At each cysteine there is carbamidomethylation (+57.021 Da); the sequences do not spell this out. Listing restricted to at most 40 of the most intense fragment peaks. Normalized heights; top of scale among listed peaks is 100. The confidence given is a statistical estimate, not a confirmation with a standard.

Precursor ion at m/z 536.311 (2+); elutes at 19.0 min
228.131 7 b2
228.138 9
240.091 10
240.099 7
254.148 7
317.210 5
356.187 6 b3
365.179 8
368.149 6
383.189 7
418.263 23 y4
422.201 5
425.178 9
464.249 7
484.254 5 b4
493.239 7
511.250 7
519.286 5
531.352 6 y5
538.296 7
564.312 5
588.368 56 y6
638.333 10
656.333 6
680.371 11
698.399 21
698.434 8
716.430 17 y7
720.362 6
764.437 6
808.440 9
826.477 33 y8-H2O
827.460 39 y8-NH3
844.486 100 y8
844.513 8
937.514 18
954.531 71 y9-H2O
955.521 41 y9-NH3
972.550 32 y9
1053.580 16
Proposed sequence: VQQQGLTVAK
Probability: 99%
Also possible: none in contention
Mods: none
Elemental formula: C46H82N14O15
Calculated mass: 1070.6084 Da
Share of listed intensity explained: 65%
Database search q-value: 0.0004
Organism: Caulobacter vibrioides

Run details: The specimen is from Caulobacter vibrioides NA1000. The sample: strain: NA1000; medium: PYE. Digestion was done with trypsin. Instrument for these spectra: timsTOF Pro.